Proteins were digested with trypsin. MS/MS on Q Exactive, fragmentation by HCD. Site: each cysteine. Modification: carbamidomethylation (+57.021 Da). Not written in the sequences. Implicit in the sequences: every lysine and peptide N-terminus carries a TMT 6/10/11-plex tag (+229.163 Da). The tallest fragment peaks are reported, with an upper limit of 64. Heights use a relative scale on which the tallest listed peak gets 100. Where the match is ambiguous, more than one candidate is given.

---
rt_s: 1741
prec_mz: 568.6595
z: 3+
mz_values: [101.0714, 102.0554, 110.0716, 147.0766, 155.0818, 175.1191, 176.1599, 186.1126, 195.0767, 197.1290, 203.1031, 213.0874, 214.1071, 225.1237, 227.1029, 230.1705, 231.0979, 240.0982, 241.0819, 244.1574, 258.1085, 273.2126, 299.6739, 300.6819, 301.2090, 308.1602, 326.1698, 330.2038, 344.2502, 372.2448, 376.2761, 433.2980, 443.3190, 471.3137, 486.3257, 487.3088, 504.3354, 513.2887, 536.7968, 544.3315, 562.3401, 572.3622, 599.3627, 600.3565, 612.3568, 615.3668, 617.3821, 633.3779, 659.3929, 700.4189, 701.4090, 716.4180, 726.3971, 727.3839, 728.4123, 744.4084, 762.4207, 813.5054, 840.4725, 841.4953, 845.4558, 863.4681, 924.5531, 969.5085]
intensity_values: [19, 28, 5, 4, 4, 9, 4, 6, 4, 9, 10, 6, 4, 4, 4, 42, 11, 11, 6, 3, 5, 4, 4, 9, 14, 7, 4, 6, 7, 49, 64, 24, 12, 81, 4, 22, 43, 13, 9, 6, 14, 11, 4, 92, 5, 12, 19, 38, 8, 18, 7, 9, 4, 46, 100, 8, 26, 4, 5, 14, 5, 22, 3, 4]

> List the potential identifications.
AAVEQLTEEQK
Conf.: secure, 99%

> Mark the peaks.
{"immonium Q": 101.07, "immonium E": 102.06, "int TE-CO": 203.10, "int TE-H2O": 213.09, "cleaved tag": 230.17, "int TE": 231.10, "int EQ-H2O": 240.10, "y2-NH3²⁺": 244.16, "int EQ": 258.11, "a1": 273.21, "b1": 301.21, "a2": 344.25, "b2": 372.24, "y1": 376.28, "a3": 443.32, "b3": 471.31, "y2-H2O": 486.33, "y2-NH3": 487.31, "y2": 504.34, "a4": 572.36, "b4": 600.36, "y3-H2O": 615.37, "y3": 633.38, "a5": 700.42, "b5": 728.41, "y4-H2O": 744.41, "y4": 762.42, "a6": 813.51, "b6": 841.50, "y5-H2O": 845.46, "y5": 863.47}